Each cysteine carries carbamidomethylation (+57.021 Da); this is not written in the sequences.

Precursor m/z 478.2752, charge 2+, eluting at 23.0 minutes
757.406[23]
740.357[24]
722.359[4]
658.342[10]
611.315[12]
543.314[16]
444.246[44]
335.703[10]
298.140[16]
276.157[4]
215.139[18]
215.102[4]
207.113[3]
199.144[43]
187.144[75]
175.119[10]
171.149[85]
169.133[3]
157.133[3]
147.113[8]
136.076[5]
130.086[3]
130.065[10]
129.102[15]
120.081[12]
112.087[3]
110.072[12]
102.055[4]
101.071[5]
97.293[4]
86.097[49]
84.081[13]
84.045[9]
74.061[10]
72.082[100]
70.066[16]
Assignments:
* 147.113 = y1 +K
* 276.157 = y2 +E
* 444.246 = y4 +PA
* 543.314 = y5 +V
* 658.342 = y6 +D
* 757.406 = y7 +V
* 199.144 = b2 +VV
* 129.102 = y1-H2O
* 130.086 = y1-NH3
* 171.149 = a2
* 215.102 = VD internal
* 298.140 = PAE internal
* 70.066 = immonium P
* 72.082 = immonium V
* 84.045 = immonium E-H2O
* 84.081 = immonium K-NH3
* 102.055 = immonium E
Best candidate: VVVDVPAEK
Estimated probability: 0.99
Mods: none
Calculated monoisotopic mass: 954.5386 Da
Mass error: -2.9 ppm
Matched intensity: 60%
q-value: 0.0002
From protein: DUF2987 domain-containing protein (CCNA_02338, A0A0H3C8T8)
Position in protein: 109-117
Protein's organism: Caulobacter vibrioides
Stretches of unproven order: P6-A7

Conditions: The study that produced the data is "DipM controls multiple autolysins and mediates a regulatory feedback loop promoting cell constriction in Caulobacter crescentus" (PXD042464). The sample was taken from Caulobacter vibrioides. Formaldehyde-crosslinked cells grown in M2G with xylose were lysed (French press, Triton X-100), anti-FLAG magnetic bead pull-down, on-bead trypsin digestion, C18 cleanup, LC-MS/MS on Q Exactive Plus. Experimental condition: strain: NA1000 derivative; material: cells; extract: anti-FLAG co-immunoprecipitation after formaldehyde crosslinking. Proteolysis was carried out with trypsin. Fragment spectra were generated by HCD and measured on Q Exactive Plus.